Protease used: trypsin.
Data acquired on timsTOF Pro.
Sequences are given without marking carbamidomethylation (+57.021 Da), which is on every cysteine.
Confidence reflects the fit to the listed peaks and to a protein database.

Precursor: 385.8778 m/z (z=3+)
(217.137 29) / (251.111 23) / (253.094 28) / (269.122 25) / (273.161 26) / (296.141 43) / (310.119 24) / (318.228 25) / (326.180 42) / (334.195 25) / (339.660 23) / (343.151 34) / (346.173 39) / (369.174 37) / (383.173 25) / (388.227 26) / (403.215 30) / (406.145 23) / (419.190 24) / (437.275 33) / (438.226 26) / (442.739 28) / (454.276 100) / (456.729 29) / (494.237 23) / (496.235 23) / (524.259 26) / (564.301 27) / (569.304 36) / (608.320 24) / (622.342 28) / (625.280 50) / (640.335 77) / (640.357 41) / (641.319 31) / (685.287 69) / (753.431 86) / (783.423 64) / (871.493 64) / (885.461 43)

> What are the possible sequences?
{"LGTMLADHGLK": 0.99}

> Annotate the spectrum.
y4 at 454.276 | y7 at 753.431 | y6 at 640.335 | y5 at 569.304 | y8++ at 442.739 | y6-H2O at 622.342

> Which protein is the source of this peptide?
Transcription-repair-coupling factor (mfd, A0A0H3C9F5), residues 406 to 416.

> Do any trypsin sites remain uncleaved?
None were missed.

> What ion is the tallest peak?
At m/z 454.276: y4, corresponding to the last 4 residues (HGLK), charge 1+.

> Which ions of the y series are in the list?
y4, y5, y6, y7 and y8.